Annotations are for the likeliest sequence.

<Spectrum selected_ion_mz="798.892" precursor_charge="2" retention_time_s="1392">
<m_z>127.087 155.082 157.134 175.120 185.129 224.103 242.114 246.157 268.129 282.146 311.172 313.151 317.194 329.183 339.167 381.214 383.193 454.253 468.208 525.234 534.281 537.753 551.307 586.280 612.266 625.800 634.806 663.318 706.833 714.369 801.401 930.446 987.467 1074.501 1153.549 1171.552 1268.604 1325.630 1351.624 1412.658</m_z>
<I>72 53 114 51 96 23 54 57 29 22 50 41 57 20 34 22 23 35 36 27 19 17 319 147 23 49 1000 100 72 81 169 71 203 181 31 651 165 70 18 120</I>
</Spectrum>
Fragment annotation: 175.120 -> y1; 246.157 -> y2; 317.194 -> y3; 454.253 -> y4; 551.307 -> y5; 714.369 -> y6; 801.401 -> y7; 930.446 -> y8; 987.467 -> y9; 1074.501 -> y10; 537.753 -> y10(2+); 1171.552 -> y11; 586.280 -> y11(2+); 1268.604 -> y12; 634.806 -> y12(2+); 1325.630 -> y13; 663.318 -> y13(2+); 1412.658 -> y14; 706.833 -> y14(2+); 185.129 -> b2; 329.183 -> b4; 1351.624 -> b14; 534.281 -> y5-17; 1153.549 -> y11-18; 625.800 -> y12-18(2+); 311.172 -> b4-18; 157.134 -> a2; 127.087 -> GP-28 internal; 155.082 -> GP internal; 224.103 -> SGP-18 internal; 242.114 -> SGP internal; 282.146 -> PPS internal; 339.167 -> SGPP internal; 468.208 -> PPSGE internal
Hits: {"ALSGPPSGESYPHAAR": 0.99}
Modified residues: none
Theoretical neutral mass: 1595.7692 Da
Share of listed intensity explained: 96%
Species: Gibberella zeae
Measured neutral mass: 1595.769 Da
Residues the ladder does not order: A1-L2

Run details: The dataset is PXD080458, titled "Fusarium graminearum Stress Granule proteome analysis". The sample derives from Fusarium graminearum. Proteins were proteolysed with trypsin. The measurements were made on Q Exactive.